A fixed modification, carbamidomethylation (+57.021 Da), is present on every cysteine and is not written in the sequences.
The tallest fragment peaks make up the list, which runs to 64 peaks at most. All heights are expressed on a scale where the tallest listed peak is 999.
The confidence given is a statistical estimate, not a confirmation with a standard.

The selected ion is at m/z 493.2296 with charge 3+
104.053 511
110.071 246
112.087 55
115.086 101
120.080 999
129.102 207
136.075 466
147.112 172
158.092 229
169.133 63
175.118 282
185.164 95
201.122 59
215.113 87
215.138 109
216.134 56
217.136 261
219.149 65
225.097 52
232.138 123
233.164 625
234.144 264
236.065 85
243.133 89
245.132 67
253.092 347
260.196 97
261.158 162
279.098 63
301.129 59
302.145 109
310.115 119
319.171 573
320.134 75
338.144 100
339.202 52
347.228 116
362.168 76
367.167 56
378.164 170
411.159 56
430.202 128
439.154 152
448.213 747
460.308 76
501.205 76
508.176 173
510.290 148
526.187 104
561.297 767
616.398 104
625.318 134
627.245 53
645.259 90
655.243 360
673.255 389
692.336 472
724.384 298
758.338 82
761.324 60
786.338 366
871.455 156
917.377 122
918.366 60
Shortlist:
* DHGESFLMLESGR (very high, 99%)
Chemical formula: C62H96N18O22S; Calculated monoisotopic mass: 1476.6667 Da; Error: +0.2 ppm
Labelled peaks: 104.053 = M immonium; 110.071 = H immonium; 112.087 = R-NH3 immonium; 120.080 = F immonium; 158.092 = y(1)-NH3; 175.118 = y(1); 215.113 = y(2)-NH3; 215.138 = internal LE-CO; 217.136 = internal LM-CO; 225.097 = a(2); 232.138 = y(2); 233.164 = internal FL-CO; 243.133 = internal LE; 245.132 = internal LM; 253.092 = b(2); 261.158 = internal FL; 302.145 = y(3)-NH3; 310.115 = b(3); 319.171 = y(3); 411.159 = a(4); 430.202 = y(4)-H2O; 439.154 = b(4); 448.213 = y(4); 508.176 = b(5)-H2O; 526.187 = b(5); 561.297 = y(5); 645.259 = a(6); 655.243 = b(6)-H2O; 673.255 = b(6); 692.336 = y(6); 758.338 = a(7); 786.338 = b(7); 917.377 = b(8)

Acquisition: Proteins were digested with trypsin. How were the spectra acquired? On Q Exactive, using HCD.